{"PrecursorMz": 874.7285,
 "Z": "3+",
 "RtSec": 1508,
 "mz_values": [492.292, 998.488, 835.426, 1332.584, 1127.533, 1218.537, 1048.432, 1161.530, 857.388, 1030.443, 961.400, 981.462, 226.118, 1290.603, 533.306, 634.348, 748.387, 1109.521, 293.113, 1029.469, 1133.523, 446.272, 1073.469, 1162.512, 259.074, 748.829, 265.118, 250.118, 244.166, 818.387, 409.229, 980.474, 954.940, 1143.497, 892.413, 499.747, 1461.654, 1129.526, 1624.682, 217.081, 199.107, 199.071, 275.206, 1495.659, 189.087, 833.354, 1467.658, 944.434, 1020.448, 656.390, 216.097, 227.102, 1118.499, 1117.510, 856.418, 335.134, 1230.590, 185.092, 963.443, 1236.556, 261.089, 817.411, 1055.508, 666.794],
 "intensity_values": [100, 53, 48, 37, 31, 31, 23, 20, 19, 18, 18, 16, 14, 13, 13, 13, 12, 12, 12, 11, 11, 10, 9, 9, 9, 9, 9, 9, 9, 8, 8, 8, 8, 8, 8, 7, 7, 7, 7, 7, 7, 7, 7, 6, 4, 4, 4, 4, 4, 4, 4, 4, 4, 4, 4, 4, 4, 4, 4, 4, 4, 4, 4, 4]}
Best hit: AGMETARDESLGNYEYSNTSGNKK
Probability: 99%
Runners-up: nothing close
Modifications: none
Protein match: Protein HBT1 (HBT1, Q07653)
Position in protein: 679-702
Taxon: Saccharomyces cerevisiae
Neutral mass: 2621.164 Da
Peak identities:
ion	m/z
y2	275.206
y4	446.272
y5	533.306
y6	634.348
y7	748.387
y8	835.426
y9	998.488
y9^2+	499.747
y10	1127.533
y11	1290.603
y13	1461.654
y20^2+	1117.510
b9	961.400
b10	1048.432
b11	1161.530
b12	1218.537
b13	1332.584
b13^2+	666.794
b14	1495.659
b15	1624.682
y8-H2O	817.411
y8-NH3	818.387
y9-H2O	980.474
y9-NH3	981.462
y10-H2O	1109.521
y17-H2O^2+	944.434
b11-H2O	1143.497
a11	1133.523
a14	1467.658
internal TS	189.087
internal ES-H2O	199.071
internal NT	216.097
internal ES	217.081
internal ME	261.089
internal YE-CO	265.118
internal YE	293.113
internal GNY	335.134

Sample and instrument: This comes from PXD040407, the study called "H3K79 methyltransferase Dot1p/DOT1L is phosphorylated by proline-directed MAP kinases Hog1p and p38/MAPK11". Origin (species): Saccharomyces cerevisiae. Sample conditions: material: purified Dot1p protein (gel band). Cleavage enzyme: trypsin. Instrument: Q Exactive HF.